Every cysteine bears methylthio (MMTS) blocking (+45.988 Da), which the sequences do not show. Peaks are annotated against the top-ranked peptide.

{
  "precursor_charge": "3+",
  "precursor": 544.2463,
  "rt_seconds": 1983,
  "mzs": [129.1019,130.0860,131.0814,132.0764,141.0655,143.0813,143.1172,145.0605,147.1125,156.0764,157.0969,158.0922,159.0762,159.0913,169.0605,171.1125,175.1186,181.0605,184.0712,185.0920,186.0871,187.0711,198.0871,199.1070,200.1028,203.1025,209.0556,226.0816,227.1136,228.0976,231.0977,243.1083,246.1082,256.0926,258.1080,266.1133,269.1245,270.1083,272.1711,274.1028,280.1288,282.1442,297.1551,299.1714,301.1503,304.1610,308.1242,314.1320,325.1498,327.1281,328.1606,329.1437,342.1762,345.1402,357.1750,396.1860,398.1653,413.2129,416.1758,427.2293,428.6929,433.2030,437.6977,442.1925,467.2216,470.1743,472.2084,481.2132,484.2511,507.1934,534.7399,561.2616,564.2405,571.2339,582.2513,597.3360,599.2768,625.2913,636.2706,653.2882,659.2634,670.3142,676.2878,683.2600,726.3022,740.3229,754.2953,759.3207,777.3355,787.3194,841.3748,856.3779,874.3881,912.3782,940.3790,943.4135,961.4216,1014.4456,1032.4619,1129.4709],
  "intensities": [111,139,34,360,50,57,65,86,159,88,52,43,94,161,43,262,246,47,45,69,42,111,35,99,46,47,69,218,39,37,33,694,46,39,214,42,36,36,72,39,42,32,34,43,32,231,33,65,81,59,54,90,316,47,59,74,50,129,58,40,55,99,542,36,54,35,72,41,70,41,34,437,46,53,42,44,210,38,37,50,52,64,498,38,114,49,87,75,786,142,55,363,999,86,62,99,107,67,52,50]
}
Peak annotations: 175.1186 -> y1 +R; 304.1610 -> y2 +E; 433.2030 -> y3 +E; 561.2616 -> y4 +Q; 676.2878 -> y5 +D; 777.3355 -> y6 +T; 874.3881 -> y7 +P; 437.6977 -> y7^2; 961.4216 -> y8 +S; 481.2132 -> y8^2; 1032.4619 -> y9 +A; 243.1083 -> b2 +NQ; 342.1762 -> b3 +V; 413.2129 -> b4 +A; 484.2511 -> b5 +A; 599.2768 -> b6 +D; 670.3142 -> b7 +A; 158.0922 -> y1-NH3; 416.1758 -> y3-NH3; 659.2634 -> y5-NH3; 759.3207 -> y6-H2O; 856.3779 -> y7-H2O; 428.6929 -> y7-H2O^2; 943.4135 -> y8-H2O; 472.2084 -> y8-H2O^2; 1014.4456 -> y9-H2O; 1129.4709 -> y10-H2O; 636.2706 -> y12-H2O^2; 226.0816 -> b2-NH3; 325.1498 -> b3-NH3; 396.1860 -> b4-NH3; 467.2216 -> b5-NH3; 582.2513 -> b6-NH3; 653.2882 -> b7-NH3; 740.3229 -> b8-NH3; 131.0814 -> int AS-CO; 141.0655 -> int AS-H2O; 143.0813 -> int AA; 143.1172 -> int VA-CO; 157.0969 -> int SP-CO; 159.0762 -> int AS; 171.1125 -> int VA; 185.0920 -> int SP; 187.0711 -> int AD; 199.1070 -> int PT; 256.0926 -> int DAS-H2O; 258.1080 -> int QE; 274.1028 -> int DAS; 299.1714 -> int QVA; 314.1320 -> int PTD; 327.1281 -> int TDQ-H2O; 329.1437 -> int AADA; 345.1402 -> int TDQ; 357.1750 -> int VAAD; 442.1925 -> int PTDQ; 571.2339 -> int PTDQE
Leading candidate: NQVAADASPTDQEER, 0.99
Modifications: none | Calculated mass: 1629.7231 Da | Matched intensity: 75% | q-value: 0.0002 | From protein: Uncharacterized protein (AXG93_4360s1130, A0A176W1C0) | Protein positions: 265-279

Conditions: Material from Marchantia polymorpha was analysed. For digestion, trypsin was used. Instrument: Orbitrap Exploris 480 (fragmentation by HCD).